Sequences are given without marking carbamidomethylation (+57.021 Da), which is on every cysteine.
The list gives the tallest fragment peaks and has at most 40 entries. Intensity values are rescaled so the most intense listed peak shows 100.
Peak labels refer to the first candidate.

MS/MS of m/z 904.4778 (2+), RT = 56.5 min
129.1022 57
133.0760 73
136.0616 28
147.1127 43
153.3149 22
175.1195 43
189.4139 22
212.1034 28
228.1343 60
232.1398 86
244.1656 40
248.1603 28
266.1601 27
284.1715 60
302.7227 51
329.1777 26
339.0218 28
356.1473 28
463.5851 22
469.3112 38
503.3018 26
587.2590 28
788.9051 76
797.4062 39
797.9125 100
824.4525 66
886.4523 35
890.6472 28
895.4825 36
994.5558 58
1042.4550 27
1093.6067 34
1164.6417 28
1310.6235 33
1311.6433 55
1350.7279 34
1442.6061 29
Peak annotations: 129.1022 -> y1-H2O | 147.1127 -> y1 | 228.1343 -> b2 | 244.1656 -> y2 | 329.1777 -> b3 | 356.1473 -> internal PEE | 469.3112 -> y4 | 824.4525 -> y7 | 895.4825 -> y8 | 994.5558 -> y9 | 1093.6067 -> y10 | 1350.7279 -> y13
Peptide matches:
1. VQTEGEAVVAPEEPKPK [0.99]
Mods: none; Monoisotopic mass: 1806.9363 Da; Mass error: +2.6 ppm; Intensity explained: 34%; Organism: Caenorhabditis elegans

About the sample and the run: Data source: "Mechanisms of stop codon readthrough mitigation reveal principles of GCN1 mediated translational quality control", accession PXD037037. The study covers Caenorhabditis elegans and Homo sapiens. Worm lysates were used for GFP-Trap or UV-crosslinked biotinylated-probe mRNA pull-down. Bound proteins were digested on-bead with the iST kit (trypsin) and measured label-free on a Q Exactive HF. Digest: trypsin. The mass spectrometer used was Q Exactive HF, with HCD as the fragmentation method.